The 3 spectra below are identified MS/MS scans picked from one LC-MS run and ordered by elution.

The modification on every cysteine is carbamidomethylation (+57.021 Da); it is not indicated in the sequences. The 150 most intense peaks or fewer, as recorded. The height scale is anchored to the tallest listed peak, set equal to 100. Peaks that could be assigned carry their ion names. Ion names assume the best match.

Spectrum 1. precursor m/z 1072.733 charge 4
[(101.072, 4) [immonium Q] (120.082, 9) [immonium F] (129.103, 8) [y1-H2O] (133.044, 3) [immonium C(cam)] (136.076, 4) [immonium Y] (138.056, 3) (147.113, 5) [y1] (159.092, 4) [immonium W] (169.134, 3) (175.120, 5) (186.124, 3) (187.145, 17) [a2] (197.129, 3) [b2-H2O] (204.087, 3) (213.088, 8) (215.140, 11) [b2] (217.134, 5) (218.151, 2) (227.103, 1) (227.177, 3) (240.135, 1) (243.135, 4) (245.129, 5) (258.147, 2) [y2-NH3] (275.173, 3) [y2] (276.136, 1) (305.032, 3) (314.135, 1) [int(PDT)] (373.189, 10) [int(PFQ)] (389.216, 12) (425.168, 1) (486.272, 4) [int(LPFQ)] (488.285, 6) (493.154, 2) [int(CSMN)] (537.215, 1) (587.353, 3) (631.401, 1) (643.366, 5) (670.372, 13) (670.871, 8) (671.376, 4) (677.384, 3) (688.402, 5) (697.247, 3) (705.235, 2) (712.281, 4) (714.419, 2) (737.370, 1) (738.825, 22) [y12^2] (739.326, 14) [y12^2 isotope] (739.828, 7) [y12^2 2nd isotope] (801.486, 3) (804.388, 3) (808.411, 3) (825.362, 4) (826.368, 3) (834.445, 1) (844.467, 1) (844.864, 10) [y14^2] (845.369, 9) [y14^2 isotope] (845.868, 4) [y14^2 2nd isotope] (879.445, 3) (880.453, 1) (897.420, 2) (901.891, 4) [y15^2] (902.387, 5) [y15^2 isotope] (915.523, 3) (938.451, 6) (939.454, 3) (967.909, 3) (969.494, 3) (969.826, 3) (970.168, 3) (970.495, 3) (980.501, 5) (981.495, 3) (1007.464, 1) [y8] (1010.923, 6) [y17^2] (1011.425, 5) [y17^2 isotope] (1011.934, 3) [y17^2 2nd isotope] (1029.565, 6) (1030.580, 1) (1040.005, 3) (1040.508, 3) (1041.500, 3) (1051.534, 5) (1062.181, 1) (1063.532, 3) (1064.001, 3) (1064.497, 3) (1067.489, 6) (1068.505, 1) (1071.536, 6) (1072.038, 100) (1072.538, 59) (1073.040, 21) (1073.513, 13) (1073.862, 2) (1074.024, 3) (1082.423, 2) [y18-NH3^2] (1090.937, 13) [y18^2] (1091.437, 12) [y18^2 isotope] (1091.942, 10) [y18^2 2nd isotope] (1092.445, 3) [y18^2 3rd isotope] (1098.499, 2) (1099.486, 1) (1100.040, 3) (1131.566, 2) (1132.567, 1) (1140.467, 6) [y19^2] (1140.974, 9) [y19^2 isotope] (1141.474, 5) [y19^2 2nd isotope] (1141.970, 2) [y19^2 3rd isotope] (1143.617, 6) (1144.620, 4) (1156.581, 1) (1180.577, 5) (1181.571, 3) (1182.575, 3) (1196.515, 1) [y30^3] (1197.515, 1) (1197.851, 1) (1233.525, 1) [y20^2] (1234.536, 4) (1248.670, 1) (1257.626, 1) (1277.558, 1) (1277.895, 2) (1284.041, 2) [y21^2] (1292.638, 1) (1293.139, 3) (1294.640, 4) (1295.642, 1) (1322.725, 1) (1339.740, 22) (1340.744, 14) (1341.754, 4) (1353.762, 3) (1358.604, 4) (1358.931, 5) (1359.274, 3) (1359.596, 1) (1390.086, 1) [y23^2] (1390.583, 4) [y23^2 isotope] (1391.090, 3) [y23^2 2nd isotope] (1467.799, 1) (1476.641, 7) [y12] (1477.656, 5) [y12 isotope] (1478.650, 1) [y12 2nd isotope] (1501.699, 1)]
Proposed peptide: TLPFQLSSVEKDYPDTWVCSMNPDPEQDRCEASEQK at M+1
Match confidence: 90%
Runners-up: none
Taxon: Homo sapiens

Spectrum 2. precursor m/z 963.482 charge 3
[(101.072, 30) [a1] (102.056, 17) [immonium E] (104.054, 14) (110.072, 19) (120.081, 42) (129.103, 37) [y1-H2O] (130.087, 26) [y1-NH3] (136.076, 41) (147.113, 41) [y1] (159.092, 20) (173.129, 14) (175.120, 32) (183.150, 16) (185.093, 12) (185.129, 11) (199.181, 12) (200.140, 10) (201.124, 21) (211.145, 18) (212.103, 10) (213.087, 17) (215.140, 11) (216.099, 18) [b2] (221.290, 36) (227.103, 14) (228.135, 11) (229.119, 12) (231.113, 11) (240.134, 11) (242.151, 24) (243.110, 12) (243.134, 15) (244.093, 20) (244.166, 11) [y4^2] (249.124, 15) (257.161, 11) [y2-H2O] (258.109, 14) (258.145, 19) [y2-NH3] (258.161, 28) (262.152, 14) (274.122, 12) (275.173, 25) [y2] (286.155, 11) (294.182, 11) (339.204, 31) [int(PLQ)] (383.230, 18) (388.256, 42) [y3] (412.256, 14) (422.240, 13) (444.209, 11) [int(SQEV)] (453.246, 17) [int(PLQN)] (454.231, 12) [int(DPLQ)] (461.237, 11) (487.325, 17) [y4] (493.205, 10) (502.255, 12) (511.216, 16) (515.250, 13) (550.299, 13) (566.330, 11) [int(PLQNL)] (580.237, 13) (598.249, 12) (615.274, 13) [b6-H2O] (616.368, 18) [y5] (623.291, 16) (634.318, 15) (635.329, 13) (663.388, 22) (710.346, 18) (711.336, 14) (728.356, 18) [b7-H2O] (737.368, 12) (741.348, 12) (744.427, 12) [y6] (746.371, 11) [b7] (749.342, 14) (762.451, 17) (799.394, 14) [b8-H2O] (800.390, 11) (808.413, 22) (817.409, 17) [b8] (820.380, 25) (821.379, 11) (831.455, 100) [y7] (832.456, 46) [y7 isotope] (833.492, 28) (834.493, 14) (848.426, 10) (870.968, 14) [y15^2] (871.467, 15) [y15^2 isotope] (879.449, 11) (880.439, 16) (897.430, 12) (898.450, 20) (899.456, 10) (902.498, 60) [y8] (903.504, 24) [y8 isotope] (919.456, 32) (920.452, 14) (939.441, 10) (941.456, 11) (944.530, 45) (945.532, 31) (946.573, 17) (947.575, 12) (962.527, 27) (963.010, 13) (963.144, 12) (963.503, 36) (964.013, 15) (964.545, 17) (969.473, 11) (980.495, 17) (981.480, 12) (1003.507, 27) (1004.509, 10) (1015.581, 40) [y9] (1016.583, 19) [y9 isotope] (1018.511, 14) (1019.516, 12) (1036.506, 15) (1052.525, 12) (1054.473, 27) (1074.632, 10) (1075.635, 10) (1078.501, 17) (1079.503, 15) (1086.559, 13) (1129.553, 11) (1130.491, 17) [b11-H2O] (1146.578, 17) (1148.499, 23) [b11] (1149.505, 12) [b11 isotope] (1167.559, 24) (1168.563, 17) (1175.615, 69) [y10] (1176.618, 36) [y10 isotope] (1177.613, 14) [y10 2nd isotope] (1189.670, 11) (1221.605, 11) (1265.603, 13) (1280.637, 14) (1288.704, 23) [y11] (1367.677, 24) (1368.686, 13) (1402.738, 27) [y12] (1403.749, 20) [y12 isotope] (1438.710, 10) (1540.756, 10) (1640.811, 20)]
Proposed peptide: QSQTTSIASEDPLQNLCLASQEVLQK
Match confidence: 99%
Runners-up: none
Taxon: Homo sapiens

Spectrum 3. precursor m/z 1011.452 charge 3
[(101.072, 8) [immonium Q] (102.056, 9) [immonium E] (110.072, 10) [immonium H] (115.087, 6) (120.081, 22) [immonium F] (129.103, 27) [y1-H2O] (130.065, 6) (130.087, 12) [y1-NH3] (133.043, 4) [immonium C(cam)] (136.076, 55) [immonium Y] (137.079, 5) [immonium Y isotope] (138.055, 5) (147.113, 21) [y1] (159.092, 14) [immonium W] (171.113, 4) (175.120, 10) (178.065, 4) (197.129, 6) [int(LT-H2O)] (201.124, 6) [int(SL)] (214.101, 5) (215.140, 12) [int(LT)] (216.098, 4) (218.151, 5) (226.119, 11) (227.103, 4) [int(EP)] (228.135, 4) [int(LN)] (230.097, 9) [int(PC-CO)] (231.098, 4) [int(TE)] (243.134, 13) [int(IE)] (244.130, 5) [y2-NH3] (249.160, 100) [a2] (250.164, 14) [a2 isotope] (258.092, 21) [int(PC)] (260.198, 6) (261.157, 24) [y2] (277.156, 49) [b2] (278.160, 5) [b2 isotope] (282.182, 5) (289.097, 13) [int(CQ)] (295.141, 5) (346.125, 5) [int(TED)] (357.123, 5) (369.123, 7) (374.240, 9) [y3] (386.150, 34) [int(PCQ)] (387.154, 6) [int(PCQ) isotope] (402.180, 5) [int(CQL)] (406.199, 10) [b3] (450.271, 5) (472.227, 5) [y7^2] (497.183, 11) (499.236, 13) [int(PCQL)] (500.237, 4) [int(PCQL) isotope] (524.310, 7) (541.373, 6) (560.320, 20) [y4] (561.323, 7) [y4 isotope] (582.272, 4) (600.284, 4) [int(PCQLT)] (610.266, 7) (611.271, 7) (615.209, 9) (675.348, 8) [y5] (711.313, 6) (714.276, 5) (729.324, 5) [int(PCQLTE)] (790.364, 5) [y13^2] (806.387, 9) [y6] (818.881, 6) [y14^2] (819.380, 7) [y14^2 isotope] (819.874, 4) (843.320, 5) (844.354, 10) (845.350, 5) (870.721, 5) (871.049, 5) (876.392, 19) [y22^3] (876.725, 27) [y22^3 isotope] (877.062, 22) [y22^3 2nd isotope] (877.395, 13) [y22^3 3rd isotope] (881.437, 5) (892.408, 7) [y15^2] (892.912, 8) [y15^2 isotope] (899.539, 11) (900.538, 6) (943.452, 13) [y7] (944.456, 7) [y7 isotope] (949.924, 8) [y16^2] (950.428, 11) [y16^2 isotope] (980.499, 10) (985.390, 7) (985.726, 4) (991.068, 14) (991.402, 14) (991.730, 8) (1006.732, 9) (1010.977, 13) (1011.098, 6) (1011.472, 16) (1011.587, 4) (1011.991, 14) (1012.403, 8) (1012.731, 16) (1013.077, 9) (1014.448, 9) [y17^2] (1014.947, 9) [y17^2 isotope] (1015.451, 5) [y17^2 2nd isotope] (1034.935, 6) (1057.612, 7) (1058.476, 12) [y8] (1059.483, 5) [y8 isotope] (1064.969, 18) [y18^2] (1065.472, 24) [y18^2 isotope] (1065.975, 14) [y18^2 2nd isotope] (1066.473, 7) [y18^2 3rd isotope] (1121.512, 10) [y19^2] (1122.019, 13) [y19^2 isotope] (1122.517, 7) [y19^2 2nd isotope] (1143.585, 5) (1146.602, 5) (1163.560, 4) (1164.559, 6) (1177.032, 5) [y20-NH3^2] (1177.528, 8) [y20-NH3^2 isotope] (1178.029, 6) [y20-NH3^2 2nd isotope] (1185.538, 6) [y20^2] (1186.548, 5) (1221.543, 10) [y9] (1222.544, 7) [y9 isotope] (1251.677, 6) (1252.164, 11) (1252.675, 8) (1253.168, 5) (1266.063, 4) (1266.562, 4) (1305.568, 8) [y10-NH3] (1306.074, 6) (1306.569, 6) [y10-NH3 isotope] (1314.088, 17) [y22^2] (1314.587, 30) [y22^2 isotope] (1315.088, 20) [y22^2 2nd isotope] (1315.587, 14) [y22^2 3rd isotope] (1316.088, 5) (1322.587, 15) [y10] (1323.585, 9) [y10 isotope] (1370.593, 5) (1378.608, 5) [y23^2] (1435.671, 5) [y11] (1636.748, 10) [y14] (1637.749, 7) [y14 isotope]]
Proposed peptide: YIEPCQLTEDFGGSLTYDHMDWLNK
Match confidence: 99%
Runners-up: none
Taxon: Homo sapiens

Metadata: Sampled organism(s): Homo sapiens. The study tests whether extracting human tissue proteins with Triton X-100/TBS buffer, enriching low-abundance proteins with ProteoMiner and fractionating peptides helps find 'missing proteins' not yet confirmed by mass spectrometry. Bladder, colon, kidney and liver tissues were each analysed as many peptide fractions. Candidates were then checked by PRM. Experimental condition: material: bladder tissue; method: LC-MS/MS, Q Exactive HF. The digesting enzyme was trypsin. The data were collected using HCD fragmentation.